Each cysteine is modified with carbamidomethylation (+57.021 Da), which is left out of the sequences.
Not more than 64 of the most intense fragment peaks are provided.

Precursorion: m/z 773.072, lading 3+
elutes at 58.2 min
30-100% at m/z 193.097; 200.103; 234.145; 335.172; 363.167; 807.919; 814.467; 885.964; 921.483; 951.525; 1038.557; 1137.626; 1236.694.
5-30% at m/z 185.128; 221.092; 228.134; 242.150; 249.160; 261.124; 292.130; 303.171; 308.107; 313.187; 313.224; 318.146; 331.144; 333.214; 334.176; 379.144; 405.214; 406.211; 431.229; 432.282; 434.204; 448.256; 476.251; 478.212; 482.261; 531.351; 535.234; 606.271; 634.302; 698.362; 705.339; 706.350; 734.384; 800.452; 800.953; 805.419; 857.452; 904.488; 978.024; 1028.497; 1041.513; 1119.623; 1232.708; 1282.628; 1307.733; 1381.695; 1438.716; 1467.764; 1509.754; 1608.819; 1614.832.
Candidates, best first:
  AAGYIAGVFCAVVSHPADVVVSK: very strong, 99%
Molecular formula: C105H165N27O30S
Calculated mass: 2316.1936 Da
Intensity explained: 77%
Organism: Drosophila melanogaster
Neutral mass: 2316.194 Da
Interpreted peaks: y2 = 234.145, y3 = 333.214, y4 = 432.282, y5 = 531.351, y8 = 814.467, y9 = 951.525, y10 = 1038.557, y11 = 1137.626, y12 = 1236.694, y13 = 1307.733, y14 = 1467.764, y14^2 = 734.384, y15 = 1614.832, y15^2 = 807.919, y16^2 = 857.452, y17^2 = 885.964, y18^2 = 921.483, y19^2 = 978.024, b3 = 200.103, b4 = 363.167, b5 = 476.251, y11-H2O = 1119.623, a4 = 335.172, a5 = 448.256, internal-IA = 185.128, internal-GY-CO = 193.097, internal-GY = 221.092, internal-AGV = 228.134, internal-IAG = 242.150, internal-AGY = 292.130, internal-FC = 308.107, internal-CAV = 331.144, internal-GYI = 334.176, internal-FCA = 379.144, internal-AGYI = 405.214, internal-VFCA = 478.212, internal-PADVV = 482.261

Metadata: The sample originates from Drosophila melanogaster. The sample: material: ovary; genotype: transgenic Zucchini-TurboID; treatment: bait: Zucchini-TurboID; extract: streptavidin-enriched biotinylated peptides. The digest was prepared with trypsin. Precursors were fragmented using HCD; instrument: Orbitrap Eclipse.